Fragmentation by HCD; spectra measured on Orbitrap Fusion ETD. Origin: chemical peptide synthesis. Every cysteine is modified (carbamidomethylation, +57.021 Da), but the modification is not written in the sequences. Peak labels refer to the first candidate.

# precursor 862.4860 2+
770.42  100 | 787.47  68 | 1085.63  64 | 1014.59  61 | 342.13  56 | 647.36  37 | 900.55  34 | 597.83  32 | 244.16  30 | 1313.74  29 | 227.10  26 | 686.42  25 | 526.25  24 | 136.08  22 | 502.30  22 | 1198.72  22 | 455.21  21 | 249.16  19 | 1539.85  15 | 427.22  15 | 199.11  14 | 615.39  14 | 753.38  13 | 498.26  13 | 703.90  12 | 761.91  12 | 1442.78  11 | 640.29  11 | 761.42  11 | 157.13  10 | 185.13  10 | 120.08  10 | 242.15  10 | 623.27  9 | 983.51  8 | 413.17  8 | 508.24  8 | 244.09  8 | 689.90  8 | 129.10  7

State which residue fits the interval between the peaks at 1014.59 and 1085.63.
Taking the difference yields 71.04, in agreement with alanine (A), residue mass 71.04.

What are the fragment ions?
y4 at 502.30, y5 +L at 615.39, y6 +A at 686.42, y7 +T at 787.47, y8 +L at 900.55, y9 +N at 1014.59, y10 +A at 1085.63, y11 +L at 1198.72, y12 +D at 1313.74, y13 +E at 1442.78, y14 +P at 1539.85, y14^2 at 770.42, b2 +LA at 185.13, b5 +PED at 526.25, y14-H2O^2 at 761.42, y14-NH3^2 at 761.91, b5-H2O at 508.24, a2 at 157.13, a5 at 498.26, internal PE-CO at 199.11, internal PE at 227.10, internal PED at 342.13, internal APED at 413.17, internal PEDL at 455.21, internal PEDLAN at 640.29

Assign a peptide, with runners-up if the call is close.
LAPEDLANLTALRVLD (firm)

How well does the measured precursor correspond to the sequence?
The computed m/z is 862.4831; the error is therefore +3.4 ppm.

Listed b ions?
b2 and b5.

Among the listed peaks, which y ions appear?
y4, y5, y6, y7, y8, y9, y10, y11, y12, y13 and y14.